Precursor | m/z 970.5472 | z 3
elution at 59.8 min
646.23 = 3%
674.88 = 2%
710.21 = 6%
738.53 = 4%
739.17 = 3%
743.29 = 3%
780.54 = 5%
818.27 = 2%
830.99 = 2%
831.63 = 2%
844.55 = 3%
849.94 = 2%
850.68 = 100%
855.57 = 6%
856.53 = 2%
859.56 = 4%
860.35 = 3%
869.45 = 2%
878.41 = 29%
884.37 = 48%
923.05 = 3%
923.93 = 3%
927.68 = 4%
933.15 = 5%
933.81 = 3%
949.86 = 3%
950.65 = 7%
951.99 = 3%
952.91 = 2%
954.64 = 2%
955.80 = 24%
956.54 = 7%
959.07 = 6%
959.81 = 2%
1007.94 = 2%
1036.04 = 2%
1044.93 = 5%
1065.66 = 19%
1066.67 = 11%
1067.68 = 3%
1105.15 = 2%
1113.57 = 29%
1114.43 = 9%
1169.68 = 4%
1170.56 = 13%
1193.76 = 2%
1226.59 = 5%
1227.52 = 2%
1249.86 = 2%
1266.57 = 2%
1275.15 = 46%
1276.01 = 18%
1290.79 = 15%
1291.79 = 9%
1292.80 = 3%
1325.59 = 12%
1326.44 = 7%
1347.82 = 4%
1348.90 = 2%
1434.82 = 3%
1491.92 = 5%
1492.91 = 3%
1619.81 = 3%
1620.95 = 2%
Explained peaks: y7 = 855.57 | y9 +PI = 1065.66 | y10 +K = 1193.76 | y11 +P = 1290.79 | y12++ +K = 710.21 | y18++ = 1113.57 | y19++ +L = 1169.68 | y21++ +PL = 1275.15 | y22++ +T = 1325.59 | b8 = 950.65 | b10 +IE(+57.02) = 1249.86 | b12 +LE = 1491.92 | y7 isotope = 856.53 | y9 isotope = 1066.67 | y11 isotope = 1291.79 | b12 isotope = 1492.91
Candidate: IFTPLLHQIE(+57.02)LEKPKPIPYIYGSR - unlikely, 30% or IFTPLLHQIELEK(+57.02)PKPIPYIYGSR - unlikely, 20% or IFTPLLH(+57.02)QIELEKPKPIPYIYGSR - unlikely, 15% or IFTPLLHQIELE(+57.02)KPKPIPYIYGSR - unlikely, 10%

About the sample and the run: The biological source of the sample is Homo sapiens. Recorded for this sample: genotype: G6PD site-specific acetyl-lysine K497; extract: in-gel trypsin digest of G6PD band. Proteins were cut into peptides with trypsin. Measured on LTQ Orbitrap (CID). Fragment m/z values are accurate only to about 0.5.